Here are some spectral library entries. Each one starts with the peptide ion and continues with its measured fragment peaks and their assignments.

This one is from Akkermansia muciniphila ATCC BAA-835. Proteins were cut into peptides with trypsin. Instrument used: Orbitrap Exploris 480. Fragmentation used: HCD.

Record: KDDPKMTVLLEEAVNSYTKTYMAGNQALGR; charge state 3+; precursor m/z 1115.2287
  104.053 51 [immonium M]
  110.071 58
  120.081 90
  123.919 60
  123.956 73
  123.993 68
  129.102 226
  136.076 55 [immonium Y]
  160.313 47
  175.119 68 [y(1)]
  201.124 167
  205.101 67
  217.134 81
  226.155 71
  229.118 515
  233.096 111
  245.130 51
  272.171 141
  299.171 73
  316.167 99
  342.134 49 [b(3)-NH3]
  344.129 53
  359.156 460 [b(3)]
  398.238 73
  443.198 69
  461.205 157
  583.270 48
  584.299 71 [b(5)]
  655.341 53 [y(12)²⁺]
  715.384 128 [y(7)]
  735.880 51 [b(13)²⁺]
  780.927 67
  786.422 136 [y(8)]
  787.403 58 [y(14)²⁺]
  830.916 47 [y(15)²⁺]
  886.975 89
  887.953 66
  888.436 62
  912.503 46
  915.468 56 [b(8)]
  917.461 147 [y(9)]
  961.831 271
  987.014 61
  990.516 51
  995.517 87
  995.846 208 [y(27)³⁺]
  1028.534 100 [b(9)]
  1033.525 61
  1037.515 56 [y(19)²⁺]
  1039.531 50
  1053.040 54
  1072.532 49 [y(29)³⁺]
  1080.533 156 [y(10)]
  1082.554 95
  1096.062 160
  1099.558 48
  1100.553 49
  1101.558 58
  1102.022 63 [y(20)²⁺]
  1102.541 47
  1103.558 62
  1103.863 64
  1106.601 73
  1107.062 59
  1109.233 238 [parent-H2O³⁺]
  1132.578 57 [b(20)²⁺]
  1158.571 61 [y(21)²⁺]
  1159.055 86
  1161.630 63
  1177.602 187
  1181.571 216 [y(11)]
  1214.607 76
  1215.597 125
  1218.292 59
  1218.978 56
  1219.619 75
  1228.118 357
  1256.641 56
  1264.645 56 [y(23)²⁺]
  1280.678 60
  1284.665 228
  1289.694 76
  1309.655 75 [y(12)]
  1315.172 102 [b(23)²⁺]
  1316.138 79
  1320.195 222
  1370.341 48
  1370.700 83
  1380.783 88
  1381.195 105
  1393.719 147
  1399.715 50 [b(12)]
  1410.728 61 [y(13)]
  1433.732 96
  1442.247 999
  1484.750 62 [y(27)-NH3²⁺]
  1492.769 131
  1493.271 388 [y(27)²⁺]
  1558.290 105
  1559.820 51
Probability correct: 99%

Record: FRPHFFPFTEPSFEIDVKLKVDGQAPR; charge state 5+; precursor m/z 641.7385
  102.055 162 [immonium E]
  110.071 78 [immonium H]
  117.102 122
  120.081 999 [immonium F]
  129.102 347
  136.076 179
  147.113 56
  175.119 60 [y(1)]
  211.108 124
  217.133 230 [int. FP-CO]
  228.134 786
  245.128 141 [int. FP]
  269.648 90 [b(4)²⁺]
  272.171 99 [y(2)]
  304.176 67 [b(2)]
  328.163 77
  329.185 134
  341.218 288
  343.180 330 [b(5)²⁺]
  346.177 58 [int. PFT]
  402.719 264
  404.249 71 [y(11)³⁺]
  416.717 307 [b(6)²⁺]
  457.208 61
  461.205 72 [int. EPSF]
  463.746 67
  465.243 110 [b(7)²⁺]
  475.214 93
  480.286 101 [y(13)³⁺]
  512.253 70
  524.778 59
  527.295 69
  528.291 269 [y(5)]
  538.288 299 [b(4)]
  538.778 82 [b(8)²⁺]
  556.334 123 [y(10)²⁺]
  557.310 74
  572.324 67 [y(15)³⁺]
  580.294 191 [b(9)-H2O²⁺]
  583.329 95
  589.307 69 [b(9)²⁺]
  589.807 105
  594.067 87
  594.318 142
  605.867 196 [y(11)²⁺]
  610.030 69
  624.326 188
  625.341 91
  631.328 63
  633.684 364 [y(17)³⁺]
  636.359 98
  636.687 177
  644.815 132 [b(10)-H2O²⁺]
  653.822 233 [b(10)²⁺]
  663.380 294 [y(12)²⁺]
  671.020 60
  685.357 258 [b(5)]
  689.313 66 [int. PSFEID]
  719.924 259 [y(13)²⁺]
  732.661 79
  732.895 130
  736.863 132 [b(12)-H2O²⁺]
  742.383 224 [y(7)]
  745.860 57 [b(12)²⁺]
  746.368 79 [b(12)²⁺ M+1]
  755.946 86
  768.415 82
  771.397 59
  772.416 94
  775.437 63 [y(14)-H2O²⁺]
  775.920 72
  784.446 265 [y(14)²⁺]
  786.084 80
  791.750 125 [y(21)³⁺]
  804.432 108 [a(6)]
  806.379 58
  807.370 62
  828.426 282
  829.428 528
  832.426 482 [b(6)]
  840.972 60
  857.976 186 [y(15)²⁺]
  870.481 175 [y(8)]
  877.004 60
  883.920 57 [b(14)²⁺]
  901.497 200 [y(16)²⁺]
  926.479 76
  941.514 227 [y(17)-NH3²⁺]
  942.513 531
  949.539 89
  950.022 444 [y(17)²⁺]
  953.429 70
  983.566 159 [y(9)]
  1014.547 57 [y(18)²⁺]
  1054.595 189
  1055.597 747
  1065.072 130 [y(19)²⁺]
  1066.044 60
  1138.590 79 [y(20)²⁺]
  1306.631 63 [b(10)]
Probability correct: 99%

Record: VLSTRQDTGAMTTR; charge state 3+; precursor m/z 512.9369
  102.055 22
  104.053 32 [immonium M]
  110.071 210
  129.102 264
  130.086 81
  147.113 118
  166.061 176
  175.118 102 [y(1)]
  185.165 220 [a(2)]
  213.160 65 [b(2)]
  218.151 39
  220.119 107
  223.155 113
  234.124 104
  248.114 106
  250.623 25
  251.150 353
  260.197 20
  289.187 68
  301.187 28
  325.678 20
  355.209 42
  358.187 29
  360.200 26
  361.197 33
  363.181 30
  364.231 79
  369.211 38
  374.205 19
  377.215 35 [y(3)]
  391.688 23
  404.215 29
  435.779 20
  440.216 48
  456.724 674
  458.250 21
  462.253 135
  462.745 27
  470.319 46
  476.253 77
  483.814 28
  490.764 20
  493.275 19
  495.254 32
  495.747 23
  496.314 25
  500.237 44
  500.946 35
  501.273 48
  503.765 34
  504.266 69
  504.831 139
  506.941 82
  507.266 58
  507.585 25
  508.256 43 [y(4)]
  509.476 20
  509.677 47
  509.876 31
  533.257 37
  558.244 21
  579.290 28 [y(5)]
  581.329 25
  588.274 48
  619.301 47 [y(11)²⁺]
  624.258 34
  626.773 29
  629.282 22
  630.360 30
  631.403 21
  636.311 68 [y(6)]
  639.333 28
  640.352 30
  640.811 28
  648.786 24
  650.348 24
  653.810 67 [y(12)-H2O²⁺]
  654.302 48 [y(12)-NH3²⁺]
  658.371 44
  662.297 155
  662.817 999 [y(12)²⁺]
  665.353 54
  674.290 21
  685.314 50
  686.862 21
  690.803 27
  695.291 33
  696.450 41
  710.357 47 [y(13)-H2O²⁺]
  719.358 310 [y(13)²⁺]
  737.357 95 [y(7)]
  766.340 38
  775.383 611
  778.438 116
  780.389 19
  782.372 115
  808.381 42
  879.422 45
  912.434 46
  980.446 21 [y(9)]
Probability correct: 90%

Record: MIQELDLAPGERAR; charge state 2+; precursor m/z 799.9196
  101.071 113 [immonium Q]
  110.071 127
  129.102 393
  136.075 195
  147.113 84
  175.119 378 [y(1)]
  214.155 83
  217.136 233 [a(2)]
  242.150 115
  244.092 168
  244.165 95
  245.133 83 [b(2)]
  246.156 78 [y(2)]
  256.166 97
  258.109 119
  268.166 72
  315.130 204
  327.200 135
  373.192 196 [b(3)]
  375.134 109
  402.259 103 [y(3)]
  426.269 78
  428.215 87
  429.146 78
  435.251 999 [y(8)²⁺]
  446.170 169
  486.219 94 [int. QELD]
  502.236 211 [b(4)]
  545.238 120
  549.306 179 [y(10)²⁺]
  553.267 86
  567.971 640
  570.288 110
  571.230 78
  599.247 80
  615.315 88 [b(5)]
  616.273 202
  630.370 278
  652.337 83
  668.348 423 [y(6)-NH3]
  670.276 126
  677.857 272 [y(12)²⁺]
  684.310 151
  685.372 362 [y(6)]
  686.366 105
  687.311 135
  701.329 139
  711.333 173
  713.363 84
  719.717 481
  729.349 135
  730.343 301 [b(6)]
  734.399 107 [y(13)²⁺]
  739.386 198 [y(7)-NH3]
  756.413 213 [y(7)]
  767.489 139
  768.482 295
  769.488 303
  771.409 128
  772.384 184
  780.067 127
  782.393 213
  783.383 151
  786.076 125
  790.465 190
  790.926 273 [parent-H2O²⁺]
  791.907 129
  794.082 210
  794.418 244
  794.746 176
  795.062 165
  842.946 122
  843.436 76 [b(7)]
  845.445 76
  851.449 81
  852.455 134 [y(8)-NH3]
  869.496 540 [y(8)]
  874.402 156
  900.450 196
  914.463 88 [b(8)]
  957.002 76
  959.499 81
  967.496 151 [y(9)-NH3]
  971.487 73
  979.439 71
  984.516 196 [y(9)]
  987.490 148
  1014.010 132
  1066.043 72
  1080.581 91 [y(10)-NH3]
  1097.607 94 [y(10)]
  1105.086 77
  1105.573 126
  1113.571 76
  1141.528 108
  1226.647 105 [y(11)]
  1337.689 71 [y(12)-NH3]
  1354.721 88 [y(12)]
  1356.795 93
  1424.736 92 [b(13)]
Probability correct: 99%